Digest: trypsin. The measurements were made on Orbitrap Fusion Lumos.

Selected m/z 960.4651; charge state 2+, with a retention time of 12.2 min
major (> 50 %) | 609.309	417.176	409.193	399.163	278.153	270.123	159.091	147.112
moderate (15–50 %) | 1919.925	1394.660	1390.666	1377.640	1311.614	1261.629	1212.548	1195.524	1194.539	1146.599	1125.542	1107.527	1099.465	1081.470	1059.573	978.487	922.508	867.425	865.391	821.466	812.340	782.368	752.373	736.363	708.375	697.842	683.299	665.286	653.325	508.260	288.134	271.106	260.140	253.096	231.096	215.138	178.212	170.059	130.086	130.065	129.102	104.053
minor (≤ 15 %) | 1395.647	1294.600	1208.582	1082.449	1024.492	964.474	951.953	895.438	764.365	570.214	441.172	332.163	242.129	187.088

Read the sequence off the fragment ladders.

Precursor m/z = 960.4651, charge = 2+, neutral mass = 1918.916 Da.

The y-ion series, read from the C-terminus, with a start of 19.018 (water plus a proton):
y1 147.112: +128.094 = K
y2 278.153: +131.041 = M
y3 409.193: +131.040 = M
y4 508.260: +99.067 = V
y5 609.309: +101.049 = T
y6 708.375: +99.066 = V
y7 821.466: +113.091 = L/I
y8 922.508: +101.042 = T
y9 1059.573: +137.065 = H
y10 1146.599: +87.026 = S
y11 1261.629: +115.030 = D
y12 1390.666: +129.037 = E
Beyond the last y ion, up to the whole peptide (MH+): 529.26 = an unassigned stretch

The b series is read from the N-terminus and starts from a proton (1.007):
b2 288.134: +287.127 = a mass that would fit M + R, or T + W
b3 417.176: +129.042 = E
b(n) 1099.465: +682.289 = an unassigned stretch
b(n) 1212.548: +113.083 = L/I
b(n) 1311.614: +99.066 = V

Given the precursor mass, the b ion at 417.176 and the y ion at 1390.666 break bonds that are 113.09 apart: L/I

Together the steps give <287.127>ELEDSHTLVTVMMK, with each open stretch written as its mass. Read L as L or I.

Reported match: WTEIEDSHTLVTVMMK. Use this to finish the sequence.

Gap 287.127 -> WT (287.127)
Peptide mass: 1918.917 Da (calculated).

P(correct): 0.99
Assigned peaks: 399.163 (b3-H2O), 278.153 (y2), 409.193 (y3), 159.091 (imm(W)), 147.112 (y1), 609.309 (y5), 270.123 (b2-H2O), 417.176 (b3), 922.508 (y8), 129.102 (y1-H2O), 288.134 (b2), 260.140 (a2), 1390.666 (y12), 1311.614 (b11), 708.375 (y6), 130.086 (y1-NH3), 1261.629 (y11), 104.053 (imm(M)), 1919.925 (parent), 1394.660 (b12-H2O), 1146.599 (y10), 231.096 (int. TE), 1059.573 (y9), 867.425 (y15^2), 1099.465 (b9), 821.466 (y7), 1212.548 (b10), 508.260 (y4), 215.138 (int. TL), 752.373 (y13^2), 1194.539 (b10-H2O), 951.953 (parent-NH3^2), 332.163 (int. TVM), 441.172 (int. DSHT)